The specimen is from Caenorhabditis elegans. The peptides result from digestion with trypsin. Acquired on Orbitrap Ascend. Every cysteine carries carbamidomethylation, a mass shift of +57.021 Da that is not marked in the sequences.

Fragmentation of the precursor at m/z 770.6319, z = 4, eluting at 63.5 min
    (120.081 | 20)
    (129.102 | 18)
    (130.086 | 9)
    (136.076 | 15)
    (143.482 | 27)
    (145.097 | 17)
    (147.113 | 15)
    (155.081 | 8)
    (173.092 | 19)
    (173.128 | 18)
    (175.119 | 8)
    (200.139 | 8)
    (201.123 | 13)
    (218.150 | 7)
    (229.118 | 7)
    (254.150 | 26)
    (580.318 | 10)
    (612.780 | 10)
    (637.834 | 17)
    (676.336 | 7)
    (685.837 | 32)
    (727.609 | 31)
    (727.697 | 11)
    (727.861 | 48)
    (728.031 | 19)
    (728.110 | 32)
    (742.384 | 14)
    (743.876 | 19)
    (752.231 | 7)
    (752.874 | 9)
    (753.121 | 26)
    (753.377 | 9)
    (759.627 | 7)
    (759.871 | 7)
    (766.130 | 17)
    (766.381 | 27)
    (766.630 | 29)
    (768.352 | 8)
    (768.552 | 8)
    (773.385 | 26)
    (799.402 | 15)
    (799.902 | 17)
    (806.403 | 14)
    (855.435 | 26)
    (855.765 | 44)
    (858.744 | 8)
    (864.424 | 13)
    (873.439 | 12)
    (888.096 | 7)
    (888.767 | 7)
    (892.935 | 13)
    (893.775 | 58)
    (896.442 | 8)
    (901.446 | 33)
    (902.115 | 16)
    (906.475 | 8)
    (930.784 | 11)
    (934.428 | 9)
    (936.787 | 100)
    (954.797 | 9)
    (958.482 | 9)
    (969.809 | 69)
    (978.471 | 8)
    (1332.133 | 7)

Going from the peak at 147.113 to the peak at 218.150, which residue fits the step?
Spacing 71.037 -> alanine (A), residue mass 71.037.

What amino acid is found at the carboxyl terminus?
Lysine, i.e. K.

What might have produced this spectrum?
* ATVEDFVHYFRDIPDDEIEREITAAK | secure, 99%

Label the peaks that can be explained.
120.081 -> imm F; 129.102 -> y1-H2O+; 130.086 -> y1-NH3+; 136.076 -> imm Y; 145.097 -> y3++; 147.113 -> y1+; 155.081 -> b2-H2O+; 173.092 -> b2+; 200.139 -> y2-H2O+; 201.123 -> y2-NH3+; 218.150 -> y2+; 229.118 -> int VE; 254.150 -> b3-H2O+; 580.318 -> y10++; 637.834 -> y11++; 727.609 -> y24++++; 727.697 -> y18+++; 727.861 -> y24++++ iso1; 728.031 -> y18+++ iso1; 728.110 -> y24++++ iso2; 743.876 -> y13++; 752.874 -> y25++++; 753.121 -> y25++++ iso1; 753.377 -> y25++++ iso2; 766.130 -> precursor-H2O++++; 766.381 -> precursor-NH3++++; 766.630 -> precursor-NH3++++ iso1; 773.385 -> y19+++; 806.403 -> y20+++; 855.435 -> y21+++; 855.765 -> y21+++ iso1; 893.775 -> y22+++; 936.787 -> y23+++; 954.797 -> b24+++; 969.809 -> y24+++; 978.471 -> b25+++